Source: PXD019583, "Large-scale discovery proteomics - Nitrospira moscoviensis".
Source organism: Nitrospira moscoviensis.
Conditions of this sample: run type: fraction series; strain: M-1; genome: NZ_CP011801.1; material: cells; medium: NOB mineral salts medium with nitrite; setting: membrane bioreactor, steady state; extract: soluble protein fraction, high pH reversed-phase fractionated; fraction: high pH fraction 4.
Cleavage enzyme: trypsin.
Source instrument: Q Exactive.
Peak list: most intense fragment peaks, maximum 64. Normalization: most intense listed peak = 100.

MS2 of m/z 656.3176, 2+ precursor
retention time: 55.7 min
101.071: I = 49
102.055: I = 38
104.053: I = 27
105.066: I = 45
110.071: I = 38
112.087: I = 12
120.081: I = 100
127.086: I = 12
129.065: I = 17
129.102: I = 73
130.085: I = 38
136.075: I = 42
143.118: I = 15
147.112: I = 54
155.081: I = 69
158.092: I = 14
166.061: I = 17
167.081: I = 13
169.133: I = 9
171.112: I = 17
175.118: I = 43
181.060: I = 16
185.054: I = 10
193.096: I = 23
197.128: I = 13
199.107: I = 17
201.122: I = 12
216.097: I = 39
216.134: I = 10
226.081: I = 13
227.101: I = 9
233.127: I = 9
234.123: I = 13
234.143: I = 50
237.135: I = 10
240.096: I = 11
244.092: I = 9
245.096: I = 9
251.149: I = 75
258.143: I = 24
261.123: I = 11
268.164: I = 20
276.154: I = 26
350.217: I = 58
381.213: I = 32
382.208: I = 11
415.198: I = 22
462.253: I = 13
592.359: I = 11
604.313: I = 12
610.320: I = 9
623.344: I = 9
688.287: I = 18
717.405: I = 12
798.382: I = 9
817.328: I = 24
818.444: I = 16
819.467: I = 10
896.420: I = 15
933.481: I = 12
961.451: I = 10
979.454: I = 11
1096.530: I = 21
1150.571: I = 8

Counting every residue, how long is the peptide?
A total of 11 residues.

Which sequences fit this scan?
1. SQYDTLALNMR, 90%
2. PGLM[+15.9949]SADEIFSK selected as M+1, 5%
Another sequence also explains some of the peaks.

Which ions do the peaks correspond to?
{"immonium Q": 101.071, "immonium M": 104.053, "immonium R-NH3": 112.087, "immonium Y": 136.075, "y1-NH3": 158.092, "y1": 175.118, "b2": 216.097, "y5": 604.313, "y6": 717.405, "y7": 818.444, "y8": 933.481, "y9": 1096.530}